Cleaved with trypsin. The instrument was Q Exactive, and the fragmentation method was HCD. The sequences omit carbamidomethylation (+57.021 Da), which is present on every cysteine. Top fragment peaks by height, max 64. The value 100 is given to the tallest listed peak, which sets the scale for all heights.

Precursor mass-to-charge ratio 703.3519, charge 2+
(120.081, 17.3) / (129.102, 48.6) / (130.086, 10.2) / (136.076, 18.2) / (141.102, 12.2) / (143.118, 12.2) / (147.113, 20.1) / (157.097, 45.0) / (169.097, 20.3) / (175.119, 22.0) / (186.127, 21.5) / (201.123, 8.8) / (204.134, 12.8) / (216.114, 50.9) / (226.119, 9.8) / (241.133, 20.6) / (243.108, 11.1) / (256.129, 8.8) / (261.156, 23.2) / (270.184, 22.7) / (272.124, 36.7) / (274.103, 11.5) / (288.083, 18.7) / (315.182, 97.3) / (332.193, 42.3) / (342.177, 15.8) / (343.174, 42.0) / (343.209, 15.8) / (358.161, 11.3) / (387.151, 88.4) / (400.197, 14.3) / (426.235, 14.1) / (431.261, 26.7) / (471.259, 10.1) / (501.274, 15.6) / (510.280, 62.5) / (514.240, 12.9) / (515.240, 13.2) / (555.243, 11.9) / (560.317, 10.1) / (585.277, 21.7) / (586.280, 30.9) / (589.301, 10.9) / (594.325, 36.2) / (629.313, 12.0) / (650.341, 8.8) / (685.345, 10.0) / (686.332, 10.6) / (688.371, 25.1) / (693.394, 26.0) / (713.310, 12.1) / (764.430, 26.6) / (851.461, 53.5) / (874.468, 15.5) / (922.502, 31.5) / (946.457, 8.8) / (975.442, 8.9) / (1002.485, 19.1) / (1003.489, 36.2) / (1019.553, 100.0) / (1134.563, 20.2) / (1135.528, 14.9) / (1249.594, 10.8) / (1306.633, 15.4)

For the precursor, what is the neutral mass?
1404.689 Da [(m/z − 1.00728) × 2].

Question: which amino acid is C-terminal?
Lysine, written K.

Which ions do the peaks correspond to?
147.11 → y1
261.16 → y2
332.19 → y3
431.26 → y4
594.33 → y5
693.39 → y6
764.43 → y7
851.46 → y8
426.24 → y8^2
922.50 → y9
1019.55 → y10
510.28 → y10^2
1306.63 → y13
157.10 → b2
272.12 → b3
387.15 → b4
555.24 → b6
713.31 → b8
975.44 → b10
130.09 → y1-NH3
501.27 → y10-H2O^2
129.10 → a2
141.10 → int PA-CO
169.10 → int PA
256.13 → int PAS
288.08 → int GDD
589.30 → int PASAVY
136.08 → immonium Y

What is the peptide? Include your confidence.
#1 VGDDPASAVYVANK 99%

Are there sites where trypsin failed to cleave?
No.

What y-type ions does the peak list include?
y1, y2, y3, y4, y5, y6, y7, y8, y9, y10 and y13.